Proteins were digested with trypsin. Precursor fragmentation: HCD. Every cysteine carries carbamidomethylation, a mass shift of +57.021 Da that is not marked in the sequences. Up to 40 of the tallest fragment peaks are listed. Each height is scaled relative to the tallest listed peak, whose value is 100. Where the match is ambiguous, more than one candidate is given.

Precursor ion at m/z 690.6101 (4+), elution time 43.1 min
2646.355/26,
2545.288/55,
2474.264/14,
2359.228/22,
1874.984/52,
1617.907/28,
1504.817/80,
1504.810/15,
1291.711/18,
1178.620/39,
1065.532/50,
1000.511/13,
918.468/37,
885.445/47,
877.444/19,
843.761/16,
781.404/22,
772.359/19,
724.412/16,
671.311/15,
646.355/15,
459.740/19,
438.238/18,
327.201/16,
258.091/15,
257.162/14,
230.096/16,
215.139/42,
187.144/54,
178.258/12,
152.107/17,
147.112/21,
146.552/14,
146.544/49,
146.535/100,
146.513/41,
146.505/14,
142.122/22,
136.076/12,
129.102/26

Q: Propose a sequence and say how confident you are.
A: LTADDRVNPCIGGVILFHETLYQK, probability 99%

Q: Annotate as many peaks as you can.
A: y1-H2O at 129.102; imm. Y at 136.076; y1 at 147.112; a2 at 187.144; b2 at 215.139; internal PC-CO at 230.096; y2-H2O at 257.162; internal PC at 258.091; internal IGGV at 327.201; y3 at 438.238; y7++ at 459.740; y10++ at 646.355; y12++ at 724.412; y6 at 781.404; b8 at 885.445; y7 at 918.468; y8 at 1065.532; y9 at 1178.620; y10 at 1291.711; y13 at 1504.817; y14 at 1617.907; y16 at 1874.984; y20 at 2359.228; y21 at 2474.264; y22 at 2545.288; y23 at 2646.355

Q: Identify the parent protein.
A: Fructose-bisphosphate aldolase A (ALDOA, P00883, Oryctolagus cuniculus), residues 64 to 87 (shared; other genes: 1).

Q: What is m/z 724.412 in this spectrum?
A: m/z 724.412 is y12++: the last 12 residues (GVILFHETLYQK), charge 2+.